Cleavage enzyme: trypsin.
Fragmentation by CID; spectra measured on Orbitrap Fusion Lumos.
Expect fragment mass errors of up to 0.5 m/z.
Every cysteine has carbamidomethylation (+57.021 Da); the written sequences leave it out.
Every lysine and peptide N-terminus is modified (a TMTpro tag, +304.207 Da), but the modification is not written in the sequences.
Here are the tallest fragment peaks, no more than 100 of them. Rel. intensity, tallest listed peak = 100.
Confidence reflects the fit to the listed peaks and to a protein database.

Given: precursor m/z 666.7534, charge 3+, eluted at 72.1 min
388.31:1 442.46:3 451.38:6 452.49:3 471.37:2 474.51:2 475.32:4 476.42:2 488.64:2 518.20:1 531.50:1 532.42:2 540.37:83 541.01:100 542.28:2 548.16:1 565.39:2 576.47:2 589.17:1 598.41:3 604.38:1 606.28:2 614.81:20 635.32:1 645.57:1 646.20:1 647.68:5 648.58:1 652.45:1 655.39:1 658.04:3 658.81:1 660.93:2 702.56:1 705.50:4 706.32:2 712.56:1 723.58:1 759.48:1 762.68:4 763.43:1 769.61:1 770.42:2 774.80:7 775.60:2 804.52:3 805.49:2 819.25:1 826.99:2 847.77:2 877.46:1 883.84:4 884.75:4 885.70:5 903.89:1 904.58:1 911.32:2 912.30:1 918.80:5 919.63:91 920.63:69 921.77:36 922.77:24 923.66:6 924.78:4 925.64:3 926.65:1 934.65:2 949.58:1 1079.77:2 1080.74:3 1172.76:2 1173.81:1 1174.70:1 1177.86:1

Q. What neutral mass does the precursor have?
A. Take the m/z, subtract 1.00728, multiply what remains by 3, and you get 1997.238 Da.

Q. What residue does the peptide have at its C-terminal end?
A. That is lysine (K).

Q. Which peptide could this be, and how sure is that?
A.
1. GLTEVDPVKK: 99%

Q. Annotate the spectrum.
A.
  919.63 b6
  540.37 y4^2+ or y9-H2O^3+
  451.38 y1
  647.68 y6^2+
  705.50 b4
  883.84 y2
  762.68 y8^2+
  475.32 b2
  442.46 y2^2+
  804.52 b5
  706.32 b4 iso1
  1079.77 y4

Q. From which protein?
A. Elongator complex protein 1 (Elp1, Q8VHU4), residues 40 to 49 (shared; other genes: 1).